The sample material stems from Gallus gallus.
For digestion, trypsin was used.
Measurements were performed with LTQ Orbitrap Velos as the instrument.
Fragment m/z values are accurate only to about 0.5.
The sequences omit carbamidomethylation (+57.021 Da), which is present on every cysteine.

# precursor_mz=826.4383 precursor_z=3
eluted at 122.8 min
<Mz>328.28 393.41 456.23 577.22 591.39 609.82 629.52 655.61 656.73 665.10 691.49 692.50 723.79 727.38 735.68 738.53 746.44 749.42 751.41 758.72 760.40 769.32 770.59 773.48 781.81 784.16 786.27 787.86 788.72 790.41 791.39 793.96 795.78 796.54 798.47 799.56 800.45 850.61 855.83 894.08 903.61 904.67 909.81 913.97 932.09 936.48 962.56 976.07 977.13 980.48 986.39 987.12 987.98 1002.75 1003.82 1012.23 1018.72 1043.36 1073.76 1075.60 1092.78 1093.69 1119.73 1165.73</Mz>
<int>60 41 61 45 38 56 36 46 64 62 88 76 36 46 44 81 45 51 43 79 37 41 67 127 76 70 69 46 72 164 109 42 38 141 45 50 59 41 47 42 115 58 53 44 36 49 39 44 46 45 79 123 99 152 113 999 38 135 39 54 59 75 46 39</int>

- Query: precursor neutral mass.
  Taking the proton mass 1.00728 off the m/z and then multiplying by 3 gives 2476.293 Da.

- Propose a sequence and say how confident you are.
  1. DVLQPSSVDSQTAM[+15.9949]VLVNAIVFK: 0.99

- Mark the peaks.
  393.41,y3
691.49,y6
790.41,y7
903.61,y8
1002.75,y9
1075.60,y20²⁺
328.28,b3
456.23,b4
727.38,b7
738.53,b14²⁺
787.86,b15²⁺
1043.36,b20²⁺
773.48,y7-NH3
791.39,y7 isotope
904.67,y8 isotope
1003.82,y9 isotope

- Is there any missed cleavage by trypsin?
  No, none.

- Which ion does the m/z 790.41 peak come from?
  The peak at m/z 790.41 is the ion y7, which here means the last 7 residues (VNAIVFK), charge 1+.

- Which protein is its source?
  OVA (OVA, A0A2H4Y861), residues 160 to 182.